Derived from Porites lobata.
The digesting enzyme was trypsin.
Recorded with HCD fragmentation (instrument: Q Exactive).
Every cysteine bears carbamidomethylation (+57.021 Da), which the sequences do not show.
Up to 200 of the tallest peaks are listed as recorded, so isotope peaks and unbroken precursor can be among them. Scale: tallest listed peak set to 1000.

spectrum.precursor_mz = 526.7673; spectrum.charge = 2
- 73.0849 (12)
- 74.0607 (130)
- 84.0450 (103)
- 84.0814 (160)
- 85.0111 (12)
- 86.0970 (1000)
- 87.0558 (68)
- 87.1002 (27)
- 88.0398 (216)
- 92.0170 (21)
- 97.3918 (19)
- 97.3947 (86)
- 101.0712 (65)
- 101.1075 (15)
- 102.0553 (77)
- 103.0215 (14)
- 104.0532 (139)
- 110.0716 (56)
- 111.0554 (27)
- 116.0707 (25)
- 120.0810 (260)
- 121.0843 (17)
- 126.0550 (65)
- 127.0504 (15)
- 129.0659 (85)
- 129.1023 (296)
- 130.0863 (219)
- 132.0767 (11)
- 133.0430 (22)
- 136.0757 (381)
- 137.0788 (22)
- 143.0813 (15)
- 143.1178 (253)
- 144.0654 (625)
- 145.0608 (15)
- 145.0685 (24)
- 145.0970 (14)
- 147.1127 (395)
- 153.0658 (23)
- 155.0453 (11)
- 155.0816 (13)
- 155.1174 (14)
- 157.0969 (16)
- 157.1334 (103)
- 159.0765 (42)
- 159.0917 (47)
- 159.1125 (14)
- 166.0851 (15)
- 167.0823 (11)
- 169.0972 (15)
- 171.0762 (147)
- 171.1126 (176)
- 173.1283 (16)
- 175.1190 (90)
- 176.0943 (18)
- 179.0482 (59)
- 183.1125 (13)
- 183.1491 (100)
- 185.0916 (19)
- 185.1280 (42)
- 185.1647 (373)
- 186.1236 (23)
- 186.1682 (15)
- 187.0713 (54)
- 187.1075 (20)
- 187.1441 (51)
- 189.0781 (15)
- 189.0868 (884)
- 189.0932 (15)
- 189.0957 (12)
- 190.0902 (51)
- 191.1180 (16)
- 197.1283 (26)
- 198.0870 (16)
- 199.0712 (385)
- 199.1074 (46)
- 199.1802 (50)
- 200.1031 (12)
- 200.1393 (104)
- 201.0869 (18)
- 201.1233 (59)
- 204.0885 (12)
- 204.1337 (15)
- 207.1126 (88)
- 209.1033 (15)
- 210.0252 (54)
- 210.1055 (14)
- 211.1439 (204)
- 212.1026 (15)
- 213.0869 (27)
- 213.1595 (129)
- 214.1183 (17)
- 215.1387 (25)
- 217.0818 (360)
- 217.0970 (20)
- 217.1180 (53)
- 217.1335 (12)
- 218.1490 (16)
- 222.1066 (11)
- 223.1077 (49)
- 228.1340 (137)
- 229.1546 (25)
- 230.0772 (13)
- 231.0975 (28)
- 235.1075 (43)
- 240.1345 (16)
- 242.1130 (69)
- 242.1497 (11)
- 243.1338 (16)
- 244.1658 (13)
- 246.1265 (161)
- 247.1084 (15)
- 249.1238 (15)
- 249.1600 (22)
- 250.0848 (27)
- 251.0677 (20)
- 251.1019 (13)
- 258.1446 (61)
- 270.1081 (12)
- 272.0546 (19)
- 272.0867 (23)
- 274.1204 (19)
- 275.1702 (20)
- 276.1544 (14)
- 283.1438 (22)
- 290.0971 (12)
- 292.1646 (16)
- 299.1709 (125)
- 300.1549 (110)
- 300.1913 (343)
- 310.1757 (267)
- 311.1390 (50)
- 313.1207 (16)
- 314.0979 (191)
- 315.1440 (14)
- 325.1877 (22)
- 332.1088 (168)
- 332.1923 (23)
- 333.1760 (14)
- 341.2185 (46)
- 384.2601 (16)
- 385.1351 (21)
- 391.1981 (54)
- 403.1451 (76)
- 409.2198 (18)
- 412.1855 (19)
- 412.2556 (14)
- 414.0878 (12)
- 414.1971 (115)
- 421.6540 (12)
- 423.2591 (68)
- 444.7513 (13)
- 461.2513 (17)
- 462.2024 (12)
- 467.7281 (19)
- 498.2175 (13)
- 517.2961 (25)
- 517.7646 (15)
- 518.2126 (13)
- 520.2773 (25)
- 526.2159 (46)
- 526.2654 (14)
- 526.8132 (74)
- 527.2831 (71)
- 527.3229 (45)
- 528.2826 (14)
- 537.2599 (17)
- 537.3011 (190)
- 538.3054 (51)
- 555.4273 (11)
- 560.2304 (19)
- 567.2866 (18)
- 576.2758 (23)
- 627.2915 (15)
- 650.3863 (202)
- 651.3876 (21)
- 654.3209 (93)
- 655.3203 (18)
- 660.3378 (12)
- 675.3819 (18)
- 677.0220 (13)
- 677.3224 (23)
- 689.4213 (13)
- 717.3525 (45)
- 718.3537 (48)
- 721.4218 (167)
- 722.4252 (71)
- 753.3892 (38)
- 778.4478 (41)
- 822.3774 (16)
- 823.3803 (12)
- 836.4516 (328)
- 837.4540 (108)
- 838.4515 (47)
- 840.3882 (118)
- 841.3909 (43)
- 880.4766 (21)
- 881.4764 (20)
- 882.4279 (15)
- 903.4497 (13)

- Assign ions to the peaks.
  * 74.0607 = immonium T
* 84.0814 = immonium K-NH3
* 86.0970 = immonium L/I
* 87.0558 = immonium N
* 87.1002 = immonium L/I M+1
* 88.0398 = a(1)
* 101.1075 = immonium K
* 129.1023 = y(1)-H2O
* 130.0863 = y(1)-NH3
* 136.0757 = immonium Y
* 137.0788 = immonium Y M+1
* 147.1127 = y(1)
* 157.1334 = int. AI-CO
* 159.0765 = int. DA-CO
* 185.1280 = int. AI
* 187.0713 = int. DA
* 189.0868 = a(2)
* 190.0902 = a(2) M+1
* 199.0712 = b(2)-H2O
* 200.1393 = int. IN-CO
* 217.0818 = b(2)
* 228.1340 = int. IN
* 292.1646 = y(2)-H2O
* 299.1709 = int. AIN
* 300.1549 = int. DAI
* 310.1757 = y(2)
* 314.0979 = b(3)-H2O
* 332.1088 = b(3)
* 341.2185 = int. INL
* 385.1351 = b(4)-H2O
* 391.1981 = int. NLY
* 403.1451 = b(4)
* 412.2556 = int. AINL
* 414.1971 = int. DAIN
* 423.2591 = y(3)
* 498.2175 = b(5)-H2O
* 517.7646 = parent-H2O++
* 520.2773 = y(4)-NH3
* 537.3011 = y(4)
* 538.3054 = y(4) M+1
* 650.3863 = y(5)
* 651.3876 = y(5) M+1
* 721.4218 = y(6)
* 722.4252 = y(6) M+1
* 836.4516 = y(7)
* 837.4540 = y(7) M+1
* 838.4515 = y(7) M+2

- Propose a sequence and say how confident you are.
  DTDAINLYK (99%)

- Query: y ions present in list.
  y1, y2, y3, y4, y5, y6 and y7.